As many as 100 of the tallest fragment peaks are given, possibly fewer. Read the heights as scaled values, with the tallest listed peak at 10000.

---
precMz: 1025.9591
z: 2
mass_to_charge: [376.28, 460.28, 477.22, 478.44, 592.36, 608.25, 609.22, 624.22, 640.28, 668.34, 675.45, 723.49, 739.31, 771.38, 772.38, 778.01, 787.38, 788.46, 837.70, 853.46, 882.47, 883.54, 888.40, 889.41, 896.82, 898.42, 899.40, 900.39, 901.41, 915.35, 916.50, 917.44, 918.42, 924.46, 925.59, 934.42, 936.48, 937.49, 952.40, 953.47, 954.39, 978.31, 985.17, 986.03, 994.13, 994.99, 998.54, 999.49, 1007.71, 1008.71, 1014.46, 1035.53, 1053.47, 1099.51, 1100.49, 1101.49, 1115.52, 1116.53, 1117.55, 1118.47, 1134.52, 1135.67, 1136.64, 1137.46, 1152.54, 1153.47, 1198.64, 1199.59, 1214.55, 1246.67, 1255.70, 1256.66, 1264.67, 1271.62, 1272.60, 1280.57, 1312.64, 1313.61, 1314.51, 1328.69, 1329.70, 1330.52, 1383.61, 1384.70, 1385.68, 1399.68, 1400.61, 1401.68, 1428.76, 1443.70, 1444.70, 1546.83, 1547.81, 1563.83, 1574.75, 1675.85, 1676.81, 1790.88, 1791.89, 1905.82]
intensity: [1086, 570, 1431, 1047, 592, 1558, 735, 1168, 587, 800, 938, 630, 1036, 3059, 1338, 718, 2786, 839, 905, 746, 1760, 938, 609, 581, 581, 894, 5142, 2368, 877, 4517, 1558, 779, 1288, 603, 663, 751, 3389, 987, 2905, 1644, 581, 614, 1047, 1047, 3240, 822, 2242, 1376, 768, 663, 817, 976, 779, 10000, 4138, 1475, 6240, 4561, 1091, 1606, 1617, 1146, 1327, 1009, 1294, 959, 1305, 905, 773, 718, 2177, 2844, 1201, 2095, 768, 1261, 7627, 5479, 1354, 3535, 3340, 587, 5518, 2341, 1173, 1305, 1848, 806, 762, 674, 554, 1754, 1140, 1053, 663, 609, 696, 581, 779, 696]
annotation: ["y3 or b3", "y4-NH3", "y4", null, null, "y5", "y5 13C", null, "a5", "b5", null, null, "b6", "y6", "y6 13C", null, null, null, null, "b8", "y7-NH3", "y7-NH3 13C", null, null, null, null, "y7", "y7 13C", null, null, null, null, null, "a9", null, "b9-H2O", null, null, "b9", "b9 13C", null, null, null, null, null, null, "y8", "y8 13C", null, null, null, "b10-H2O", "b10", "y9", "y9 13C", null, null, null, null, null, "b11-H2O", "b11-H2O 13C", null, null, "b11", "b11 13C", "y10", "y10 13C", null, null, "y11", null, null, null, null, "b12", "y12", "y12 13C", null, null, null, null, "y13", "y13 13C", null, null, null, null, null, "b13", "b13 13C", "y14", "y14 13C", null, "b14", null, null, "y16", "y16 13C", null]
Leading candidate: LM[Oxidation]DEYAGGVTVQYMTNDK (prob. 0.99)
Modifications: oxidation on M2 | Chemical formula: C87H135N21O32S2 | Mass error: +0.6 ppm | Intensity explained: 52% | Bonds covered: 12 of 17 | Order taken from the database: L1-M2, D3-E4, T15-K18

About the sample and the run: The study covers Bathymodiolus thermophilus and Bathymodiolus azoricus. Conditions of this sample: material: gill tissue. Proteins were cut into peptides with trypsin. Fragments were measured at unit resolution, so match them within 0.5 m/z.